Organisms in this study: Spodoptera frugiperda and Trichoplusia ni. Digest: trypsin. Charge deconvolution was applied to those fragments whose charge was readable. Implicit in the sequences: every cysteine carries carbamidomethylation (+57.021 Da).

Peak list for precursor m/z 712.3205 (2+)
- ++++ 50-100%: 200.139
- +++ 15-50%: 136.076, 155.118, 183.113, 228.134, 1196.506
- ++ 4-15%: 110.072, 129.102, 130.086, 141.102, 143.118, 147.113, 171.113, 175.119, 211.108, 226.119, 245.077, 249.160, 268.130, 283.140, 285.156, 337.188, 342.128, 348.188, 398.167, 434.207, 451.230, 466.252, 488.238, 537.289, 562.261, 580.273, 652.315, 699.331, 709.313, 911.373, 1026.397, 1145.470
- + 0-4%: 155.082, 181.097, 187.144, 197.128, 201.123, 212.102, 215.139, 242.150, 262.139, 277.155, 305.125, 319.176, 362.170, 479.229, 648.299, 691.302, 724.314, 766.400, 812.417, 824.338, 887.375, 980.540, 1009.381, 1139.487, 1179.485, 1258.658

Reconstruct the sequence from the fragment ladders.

The precursor has m/z 712.3205 and charge 2+, which gives a neutral mass of 1422.626 Da.

Start at 19.018 (water plus a proton) and follow the y series from the C-terminus:
y1 147.113: +128.095 = K
y2 337.188: +190.075 = W(+3.99)
y3 451.230: +114.042 = N
y4 580.273: +129.043 = E
y5 709.313: +129.040 = E
y6 824.338: +115.025 = D
y7 911.373: +87.035 = S
y8 1026.397: +115.024 = D
y9 1139.487: +113.090 = L/I
y10 1196.506: +57.019 = G
Last y ion to whole peptide (MH+): 227.13 = a gap that could be A + R, or L/I + N, or Q + V

b series (read from the N-terminus; start 1.007, a proton):
b2 228.134: +227.127 = a gap that could be A + R, or L/I + N, or Q + V
b3 285.156: +57.022 = G

That gives <gap 227.127>GLDSDEENW[Trp->Kynurenin]K; these steps do not settle the rest. L stands for leucine or isoleucine, which have the same mass.

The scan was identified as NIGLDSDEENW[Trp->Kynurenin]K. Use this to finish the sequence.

227.127 = NI (calculated 227.127)
Calculated mass 1422.626 Da; observed 1422.626 Da.

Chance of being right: 0.90
Peak identities:
* 200.14 = a2
* 228.13 = b2
* 1196.51 = y10
* 1026.40 = y8
* 285.16 = b3
* 451.23 = y3
* 911.37 = y7
* 129.10 = y1-H2O
* 147.11 = y1
* 709.31 = y5
* 143.12 = int(IG-CO)
* 337.19 = y2
* 130.09 = y1-NH3
* 580.27 = y4
* 211.11 = b2-NH3
* 434.21 = y3-NH3
* 171.11 = int(IG)
* 245.08 = int(DE)
* 268.13 = b3-NH3
* 562.26 = y4-H2O
* 824.34 = y6
* 691.30 = y5-H2O
* 1139.49 = y9
* 305.13 = int(NW[Trp->Kynurenin])
* 319.18 = y2-H2O
* 1179.49 = y10-NH3
* 1009.38 = y8-NH3